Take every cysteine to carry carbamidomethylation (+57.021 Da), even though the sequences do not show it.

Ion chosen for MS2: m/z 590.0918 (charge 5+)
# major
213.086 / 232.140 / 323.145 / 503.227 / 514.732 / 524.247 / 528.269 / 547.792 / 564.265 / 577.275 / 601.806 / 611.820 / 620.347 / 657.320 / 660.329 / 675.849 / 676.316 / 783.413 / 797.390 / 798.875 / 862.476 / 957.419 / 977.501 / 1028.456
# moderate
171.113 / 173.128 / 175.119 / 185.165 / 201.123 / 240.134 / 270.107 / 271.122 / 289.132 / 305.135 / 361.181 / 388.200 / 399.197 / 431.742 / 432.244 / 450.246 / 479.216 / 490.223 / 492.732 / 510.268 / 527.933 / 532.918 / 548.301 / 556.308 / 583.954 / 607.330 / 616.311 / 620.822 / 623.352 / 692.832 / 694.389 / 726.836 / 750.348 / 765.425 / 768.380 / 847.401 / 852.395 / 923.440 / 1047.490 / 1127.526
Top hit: CKVDLPRPQQQPDGSLVACHAVEEGR
Conf.: 0.99
Modifications: only the fixed ones; Mass error: -0.3 ppm; Intensity explained: 42%; Bond coverage: 18 of 25; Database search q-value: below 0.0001; Source protein: Oligopeptide/dipeptide ABC transporter, ATP-binding protein (SPO3778, Q5LLY7); Location: 314-339; Species: Ruegeria pomeroyi; Order not shown by the fragments: C1-K2, P6-Q9, G14-L16, A21-V22
Peak identities:
y1 175.119
y2 232.140
internal PDG 270.107
b2-H2O 271.122
b2 289.132
y3 361.181
b3 388.200
y7(2+) 399.197
y8(2+) 479.216
y4 490.223
b4 503.227
y9(2+) 514.732
y15(3+) 532.918
b9(2+) 547.792
y10(2+) 564.265
internal PRPQQ 607.330
b10(2+) 611.820
b5 616.311
y6 660.329
b11(2+) 675.849
y13(2+) 692.832
y14(2+) 750.348
y7 797.390
y15(2+) 798.875
y8 957.419
y9 1028.456
y10 1127.526

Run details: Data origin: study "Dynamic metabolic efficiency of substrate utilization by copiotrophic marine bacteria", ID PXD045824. Species listed for the study: Alteromonas macleodii and Ruegeria pomeroyi DSS-3. The sample: strain: DSS-3; material: cells; medium: acetate. The peptides come from proteins digested with trypsin. The measurements were made on Orbitrap Fusion.